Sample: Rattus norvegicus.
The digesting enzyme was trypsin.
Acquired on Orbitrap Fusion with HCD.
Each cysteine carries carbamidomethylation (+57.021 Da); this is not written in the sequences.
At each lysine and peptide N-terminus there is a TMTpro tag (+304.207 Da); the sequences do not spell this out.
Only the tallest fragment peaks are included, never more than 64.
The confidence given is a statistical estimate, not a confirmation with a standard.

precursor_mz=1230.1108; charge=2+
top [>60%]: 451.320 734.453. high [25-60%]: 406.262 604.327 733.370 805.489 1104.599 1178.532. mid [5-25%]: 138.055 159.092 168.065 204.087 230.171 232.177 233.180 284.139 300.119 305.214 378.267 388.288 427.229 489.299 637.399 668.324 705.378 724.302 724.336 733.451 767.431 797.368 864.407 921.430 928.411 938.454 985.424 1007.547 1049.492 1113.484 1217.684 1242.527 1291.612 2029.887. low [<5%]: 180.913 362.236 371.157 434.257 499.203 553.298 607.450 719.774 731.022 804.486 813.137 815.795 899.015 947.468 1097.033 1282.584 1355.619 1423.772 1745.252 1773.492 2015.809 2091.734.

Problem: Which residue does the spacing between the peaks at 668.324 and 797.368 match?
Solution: Between the peaks lies a gap of 129.044, matching glutamate (E), for which the residue mass is 129.043.

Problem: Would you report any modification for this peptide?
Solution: Yes (oxidation on M2).

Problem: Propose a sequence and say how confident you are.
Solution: TM[Oxidation]DEMGQEIPSDAPWK
Assignment confidence: confident, 99%
Competing matches: nothing close

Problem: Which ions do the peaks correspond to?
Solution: y1 (451.320), y2 (637.399), y3 (734.453), y4 (805.489), y6 (1007.547), y7 (1104.599), y8 (1217.684), b1 (406.262), b2 (553.298), b3 (668.324), b4 (797.368), b5 (928.411), b6 (985.424), b7 (1113.484), b8 (1242.527), b9 (1355.619), b2-CH4SO (489.299), b3-CH4SO (604.327), b4-CH4SO (733.370), b5-CH4SO (864.407), b6-CH4SO (921.430), b7-CH4SO (1049.492), b8-CH4SO (1178.532), b9-CH4SO (1291.612), a1 (378.267), internal-PW (284.139), internal-PSD (300.119), internal-PSDA (371.157), imm. W (159.092), tag ion (305.214)

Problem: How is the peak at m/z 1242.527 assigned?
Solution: The peak at m/z 1242.527 comes from b8, that is, the first 8 residues (TMDEMGQE), charge 1+.

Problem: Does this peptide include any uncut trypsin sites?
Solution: No site was missed.

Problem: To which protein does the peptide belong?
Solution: Amine oxidase [flavin-containing] B (Maob, P19643), residues 121 to 136.